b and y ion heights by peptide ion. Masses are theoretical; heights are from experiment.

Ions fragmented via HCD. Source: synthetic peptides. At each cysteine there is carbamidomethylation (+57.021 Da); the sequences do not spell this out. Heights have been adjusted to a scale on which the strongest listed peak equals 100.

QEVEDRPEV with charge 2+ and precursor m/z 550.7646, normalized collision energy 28
972.46 [10] = y8,
843.42 [81] = y7,
757.35 [2] = b6,
744.35 [100] = y6,
615.31 [61] = y5,
500.28 [19] = y4,
492.23 [16] = b8^2,
422.21 [19] = y7^2,
357.18 [6] = b3,
344.18 [16] = y3,
258.11 [22] = b2,
118.09 [7] = y1

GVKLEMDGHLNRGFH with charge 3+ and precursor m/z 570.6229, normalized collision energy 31
1052.50 [3] = y9,
937.48 [9] = y8,
880.45 [3] = y7,
777.90 [52] = b14^2,
777.39 [45] = y13^2,
773.39 [7] = b7,
743.39 [24] = y6,
713.34 [100] = y12^2,
656.80 [64] = y11^2,
630.31 [20] = y5,
592.27 [26] = y10^2,
526.75 [9] = y9^2,
516.27 [5] = y4,
484.24 [8] = b9^2,
469.24 [41] = y8^2,
440.73 [7] = y7^2,
398.28 [19] = b4,
372.20 [2] = y6^2,
360.17 [4] = y3,
303.15 [4] = y2,
285.19 [5] = b3,
157.10 [6] = b2,
156.08 [99] = y1

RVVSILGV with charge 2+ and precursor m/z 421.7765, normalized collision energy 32
725.47 [39] = b7,
668.45 [57] = b6,
555.36 [100] = b5,
442.28 [25] = b4,
355.25 [3] = b3,
288.19 [5] = y3,
175.11 [62] = y2,
118.09 [31] = y1

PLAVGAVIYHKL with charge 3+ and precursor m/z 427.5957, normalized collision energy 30
1070.64 [2] = y10,
999.60 [6] = y9,
900.53 [32] = y8,
843.51 [4] = y7,
772.47 [12] = y6,
721.46 [4] = b8,
673.40 [54] = y5,
608.38 [31] = b7,
592.36 [3] = y11^2,
560.32 [84] = y4,
535.82 [7] = y10^2,
509.31 [100] = b6,
500.30 [12] = y9^2,
450.77 [16] = y8^2,
438.27 [39] = b5,
422.26 [4] = y7^2,
397.26 [76] = y3,
386.74 [13] = y6^2,
381.25 [25] = b4,
337.21 [15] = y5^2,
282.18 [52] = b3,
280.66 [10] = y4^2,
260.20 [78] = y2,
211.14 [43] = b2,
199.13 [3] = y3^2,
132.10 [60] = y1

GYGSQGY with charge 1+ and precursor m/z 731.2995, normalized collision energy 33
550.23 [14] = b6,
493.20 [45] = b5,
367.16 [53] = y3,
365.15 [58] = b4,
278.11 [85] = b3,
239.10 [25] = y2,
221.09 [100] = b2,
182.08 [89] = y1

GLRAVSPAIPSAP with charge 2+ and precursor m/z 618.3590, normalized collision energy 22
1120.65 [12] = b12,
1049.61 [3] = b11,
865.53 [100] = b9,
752.44 [3] = b8,
652.37 [2] = y7,
560.83 [17] = b12^2,
525.31 [4] = b11^2,
481.79 [8] = b10^2,
433.27 [13] = b9^2,
376.72 [1] = b8^2,
371.19 [68] = y4,
274.14 [79] = y3,
187.11 [6] = y2,
116.07 [14] = y1

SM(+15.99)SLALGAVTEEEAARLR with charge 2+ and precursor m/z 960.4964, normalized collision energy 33
1485.80 [36] = y14,
1414.76 [43] = y13,
1301.68 [100] = y12,
1244.66 [22] = y11,
1173.62 [34] = y10,
1074.55 [44] = y9,
846.44 [7] = b9,
844.46 [35] = y7,
843.46 [60] = y16^2,
799.95 [44] = y15^2,
743.40 [36] = y14^2,
715.42 [29] = y6,
707.89 [31] = y13^2,
651.34 [34] = y12^2,
622.83 [22] = y11^2,
619.31 [6] = b6,
587.31 [13] = y10^2,
586.38 [44] = y5,
515.34 [7] = y4,
506.23 [28] = b5,
444.30 [7] = y3,
435.19 [9] = b4,
322.11 [34] = b3,
288.20 [18] = y2,
235.07 [40] = b2,
175.12 [79] = y1

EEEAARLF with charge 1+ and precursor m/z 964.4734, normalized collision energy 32
835.43 [59] = y7,
799.39 [40] = b7,
706.39 [69] = y6,
686.31 [100] = b6,
577.35 [84] = y5,
530.21 [17] = b5,
506.31 [15] = y4,
459.17 [30] = b4,
388.14 [39] = b3,
259.09 [17] = b2

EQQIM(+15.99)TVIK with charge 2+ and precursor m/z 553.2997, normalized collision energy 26
848.49 [84] = y7,
846.40 [1] = b7,
720.43 [70] = y6,
646.29 [1] = b5,
607.35 [100] = y5,
499.25 [2] = b4,
488.78 [3] = y8^2,
460.31 [35] = y4,
424.75 [15] = y7^2,
386.17 [6] = b3,
360.72 [2] = y6^2,
359.27 [9] = y3,
260.20 [24] = y2,
258.11 [21] = b2,
147.11 [32] = y1

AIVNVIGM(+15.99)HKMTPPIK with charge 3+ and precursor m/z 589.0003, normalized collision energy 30
1268.69 [2] = y11,
1155.60 [11] = y10,
951.54 [6] = y8,
814.49 [2] = y7,
790.94 [100] = y14^2,
741.40 [84] = y13^2,
686.39 [10] = y6,
684.38 [35] = y12^2,
634.85 [71] = y11^2,
578.30 [35] = y10^2,
555.35 [6] = y5,
549.79 [2] = y9^2,
497.31 [7] = b5,
476.28 [6] = y8^2,
454.30 [38] = y4,
398.24 [11] = b4,
357.25 [6] = y3,
284.20 [12] = b3,
260.20 [2] = y2,
185.13 [77] = b2,
147.11 [17] = y1

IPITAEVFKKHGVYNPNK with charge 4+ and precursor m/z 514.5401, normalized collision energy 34
1331.72 [3] = y11,
1184.65 [2] = y10,
1056.56 [8] = y9,
928.46 [23] = y8,
923.00 [15] = y16^2,
866.46 [76] = y15^2,
815.94 [34] = y14^2,
791.40 [25] = y7,
780.42 [24] = y13^2,
734.38 [3] = y6,
715.90 [20] = y12^2,
666.36 [38] = y11^2,
648.02 [34] = y17^3,
635.31 [27] = y5,
615.67 [25] = y16^3,
592.83 [18] = y10^2,
577.98 [60] = y15^3,
528.78 [11] = y9^2,
520.62 [3] = y13^3,
477.60 [11] = y12^3,
472.25 [22] = y4,
464.74 [23] = y8^2,
444.58 [6] = y11^3,
422.25 [3] = b11^3,
358.21 [65] = y3,
324.23 [3] = b3,
261.16 [15] = y2,
211.14 [100] = b2,
147.11 [68] = y1